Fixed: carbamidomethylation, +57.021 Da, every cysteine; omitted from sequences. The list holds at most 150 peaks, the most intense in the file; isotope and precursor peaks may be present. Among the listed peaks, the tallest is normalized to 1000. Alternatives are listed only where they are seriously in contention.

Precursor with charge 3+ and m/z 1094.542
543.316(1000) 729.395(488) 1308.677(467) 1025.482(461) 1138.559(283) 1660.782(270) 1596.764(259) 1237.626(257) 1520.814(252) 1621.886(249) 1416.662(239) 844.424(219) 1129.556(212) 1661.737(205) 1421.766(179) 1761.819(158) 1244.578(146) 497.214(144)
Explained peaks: y(5) 543.316 | y(6) 729.395 | y(7) 844.424 | y(10) 1129.556 | y(11) 1244.578 | y(13) 1416.662 | y(15) 1660.782 | y(16) 1761.819 | b(5) 497.214 | b(10) 1025.482 | b(11) 1138.559 | b(12) 1237.626 | b(13) 1308.677 | b(14) 1421.766 | b(15) 1520.814 | b(16) 1621.886 | y(15)-CH4SO 1596.764
Leading candidate: THSGNPFGQVLVALVTPM[Oxidation]TADGEVDWPAVEK (90%)
Mods: oxidation on M18
Backbone bonds with an ion: 14 of 30
Source protein: 4-hydroxy-tetrahydrodipicolinate synthase (dapA, A0ACD4B237)
Position in protein: 2-32
Measured neutral mass: 3280.604 Da
Order not shown by the fragments: T1-N5, P6-V10, P17-M18, T19-A20, G22-V24, P27-K31

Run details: Sample organism: Microbacterium sp. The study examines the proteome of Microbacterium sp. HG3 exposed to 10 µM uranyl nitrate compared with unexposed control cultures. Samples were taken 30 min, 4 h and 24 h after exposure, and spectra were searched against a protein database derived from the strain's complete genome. Experimental condition: strain: HG3. Digest: trypsin. The instrument used was Q Exactive HF.